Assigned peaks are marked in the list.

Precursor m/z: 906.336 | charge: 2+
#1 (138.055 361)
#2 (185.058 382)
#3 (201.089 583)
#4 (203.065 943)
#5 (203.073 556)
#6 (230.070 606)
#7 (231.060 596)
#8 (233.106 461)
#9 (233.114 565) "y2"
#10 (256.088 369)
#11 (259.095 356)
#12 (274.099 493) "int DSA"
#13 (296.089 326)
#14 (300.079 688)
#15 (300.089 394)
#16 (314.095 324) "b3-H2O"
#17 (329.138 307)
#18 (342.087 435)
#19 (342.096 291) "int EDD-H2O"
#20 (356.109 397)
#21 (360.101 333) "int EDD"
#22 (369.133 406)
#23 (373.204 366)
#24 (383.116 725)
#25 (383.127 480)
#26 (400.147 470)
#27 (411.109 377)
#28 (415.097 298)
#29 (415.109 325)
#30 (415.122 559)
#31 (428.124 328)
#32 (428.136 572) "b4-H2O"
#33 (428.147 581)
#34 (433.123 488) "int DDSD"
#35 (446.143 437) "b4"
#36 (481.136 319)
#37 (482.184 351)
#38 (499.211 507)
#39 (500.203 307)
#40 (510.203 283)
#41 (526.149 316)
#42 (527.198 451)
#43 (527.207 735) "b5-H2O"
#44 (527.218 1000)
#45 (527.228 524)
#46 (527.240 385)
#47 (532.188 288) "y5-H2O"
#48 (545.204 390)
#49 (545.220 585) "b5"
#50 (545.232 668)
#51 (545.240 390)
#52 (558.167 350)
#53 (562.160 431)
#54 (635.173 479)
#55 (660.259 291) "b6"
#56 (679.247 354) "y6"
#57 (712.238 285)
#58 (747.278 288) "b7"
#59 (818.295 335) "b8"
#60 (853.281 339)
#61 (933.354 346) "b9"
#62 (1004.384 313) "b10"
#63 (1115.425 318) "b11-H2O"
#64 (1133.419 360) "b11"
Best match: ESDNVDSADAEEDDSDV (confidence 99%)
PTMs: none
Matched intensity: 27%
Bond coverage: 9 of 16
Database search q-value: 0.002
Protein match: Amyloid-beta precursor protein (APP, P05067)
Organism: Homo sapiens
Precursor neutral mass: 1810.657 Da
Stretches of unproven order: E1-N4, E12-S15, D16-V17

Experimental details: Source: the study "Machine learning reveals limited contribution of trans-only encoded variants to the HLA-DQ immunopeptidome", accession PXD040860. Species sampled: Homo sapiens. Keep in mind that nobody digested this sample with a protease before measuring it. The data come from TripleTOF 5600.